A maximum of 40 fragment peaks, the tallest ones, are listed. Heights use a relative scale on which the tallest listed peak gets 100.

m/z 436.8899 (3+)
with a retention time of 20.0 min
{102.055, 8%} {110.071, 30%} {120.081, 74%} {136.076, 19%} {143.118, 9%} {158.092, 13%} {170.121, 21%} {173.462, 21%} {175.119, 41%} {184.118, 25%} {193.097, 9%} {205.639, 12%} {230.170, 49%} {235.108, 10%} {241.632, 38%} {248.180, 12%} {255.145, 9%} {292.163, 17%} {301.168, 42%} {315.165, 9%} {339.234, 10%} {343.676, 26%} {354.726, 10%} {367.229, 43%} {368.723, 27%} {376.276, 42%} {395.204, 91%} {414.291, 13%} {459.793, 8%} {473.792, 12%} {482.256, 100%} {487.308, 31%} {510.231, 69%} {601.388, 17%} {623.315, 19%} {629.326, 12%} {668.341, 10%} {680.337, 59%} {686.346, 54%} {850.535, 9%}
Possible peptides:
- (+229.16)-HDFGLDGYR: almost certain, 99%
Modified residues: a TMT 6/10/11-plex tag on the N-terminus; Elemental formula: C56[13C]4H86N15[15N]O17; Calculated monoisotopic mass: 1307.6461 Da; Mass error: +1.3 ppm; Organism: Homo sapiens; Observed mass: 1307.648 Da; Order not shown by the fragments: G7-Y8
Peak labels:
ion	m/z
b2	482.256
y3	395.204
imm F	120.081
y4	510.231
y6	680.337
b4	686.346
whole tag	230.170
b1	367.229
y1	175.119
b2 2+	241.632
imm H	110.071
b4 2+	343.676
b1 2+	184.118
y5	623.315
imm Y	136.076
y1-NH3	158.092
b3	629.326
b4-H2O	668.341
a1	339.234
b3 2+	315.165

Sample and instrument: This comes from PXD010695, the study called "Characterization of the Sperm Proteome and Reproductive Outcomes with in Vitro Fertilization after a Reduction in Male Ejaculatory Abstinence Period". Species: Homo sapiens. Sample conditions: material: sperm from semen; clinical group: normal. Proteins were digested with trypsin. The measurements used Orbitrap Fusion as the mass spectrometer and HCD for fragmentation.